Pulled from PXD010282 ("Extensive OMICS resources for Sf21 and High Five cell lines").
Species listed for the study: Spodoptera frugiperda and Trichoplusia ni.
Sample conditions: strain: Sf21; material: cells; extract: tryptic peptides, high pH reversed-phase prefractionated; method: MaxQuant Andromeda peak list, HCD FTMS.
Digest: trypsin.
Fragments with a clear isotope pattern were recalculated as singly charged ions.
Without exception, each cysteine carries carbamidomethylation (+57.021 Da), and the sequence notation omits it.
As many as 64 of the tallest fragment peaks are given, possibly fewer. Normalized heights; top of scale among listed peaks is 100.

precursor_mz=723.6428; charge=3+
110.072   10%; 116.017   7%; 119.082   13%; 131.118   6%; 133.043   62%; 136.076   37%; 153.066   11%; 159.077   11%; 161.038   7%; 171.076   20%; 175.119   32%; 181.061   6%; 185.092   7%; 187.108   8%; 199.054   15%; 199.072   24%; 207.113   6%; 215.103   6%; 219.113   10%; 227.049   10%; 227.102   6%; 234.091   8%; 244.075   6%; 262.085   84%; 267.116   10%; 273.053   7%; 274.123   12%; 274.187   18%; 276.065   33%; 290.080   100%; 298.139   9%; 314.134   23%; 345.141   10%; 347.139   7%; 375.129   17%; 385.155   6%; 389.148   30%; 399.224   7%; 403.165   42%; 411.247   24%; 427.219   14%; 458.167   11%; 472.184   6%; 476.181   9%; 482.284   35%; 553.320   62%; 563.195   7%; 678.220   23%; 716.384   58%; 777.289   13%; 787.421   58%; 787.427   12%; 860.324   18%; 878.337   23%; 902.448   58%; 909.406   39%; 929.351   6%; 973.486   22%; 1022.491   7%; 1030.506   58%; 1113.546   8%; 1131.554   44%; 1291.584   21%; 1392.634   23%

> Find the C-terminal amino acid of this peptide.
R, that is, arginine.

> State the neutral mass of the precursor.
A neutral mass of 2167.907 Da follows from (m/z − 1.00728) × 3.

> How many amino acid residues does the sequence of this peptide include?
The peptide is 19 residues long.

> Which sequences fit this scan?
CELCDVTCTGADAYAAHVR - 99%

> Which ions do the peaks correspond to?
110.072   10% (Imm-H); 116.017   7% (unknown); 119.082   13% (unknown); 131.118   6% (unknown); 133.043   62% (a1); 136.076   37% (Imm-Y); 153.066   11% (unknown); 159.077   11% (int. TG); 161.038   7% (unknown); 171.076   20% (unknown); 175.119   32% (y1); 181.061   6% (unknown); 185.092   7% (unknown); 187.108   8% (int. DV-CO); 199.054   15% (unknown); 199.072   24% (unknown); 207.113   6% (unknown); 215.103   6% (int. DV); 219.113   10% (unknown); 227.049   10% (unknown); 227.102   6% (unknown); 234.091   8% (unknown); 244.075   6% (unknown); 262.085   84% (a2); 267.116   10% (unknown); 273.053   7% (unknown); 274.123   12% (int. LC); 274.187   18% (y2); 276.065   33% (int. CD); 290.080   100% (b2); 298.139   9% (unknown); 314.134   23% (unknown); 345.141   10% (int. TGAD); 347.139   7% (unknown); 375.129   17% (unknown); 385.155   6% (b3-H2O); 389.148   30% (int. LCD); 399.224   7% (unknown); 403.165   42% (b3); 411.247   24% (y3); 427.219   14% (unknown); 458.167   11% (unknown); 472.184   6% (unknown); 476.181   9% (int. CDVT); 482.284   35% (y4); 553.320   62% (y5); 563.195   7% (b4); 678.220   23% (b5); 716.384   58% (y6); 777.289   13% (b6); 787.421   58% (y7); 787.427   12% (unknown); 860.324   18% (b7-H2O); 878.337   23% (b7); 902.448   58% (y8); 909.406   39% (unknown); 929.351   6% (unknown); 973.486   22% (y9); 1022.491   7% (unknown); 1030.506   58% (y10); 1113.546   8% (y11-H2O); 1131.554   44% (y11); 1291.584   21% (y12); 1392.634   23% (y13)

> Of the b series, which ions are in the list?
b2, b3, b4, b5, b6 and b7.

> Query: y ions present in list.
y1, y2, y3, y4, y5, y6, y7, y8, y9, y10, y11, y12 and y13.

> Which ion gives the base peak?
What appears at m/z 290.080 is b2, namely the first 2 residues (CE), charge 1+.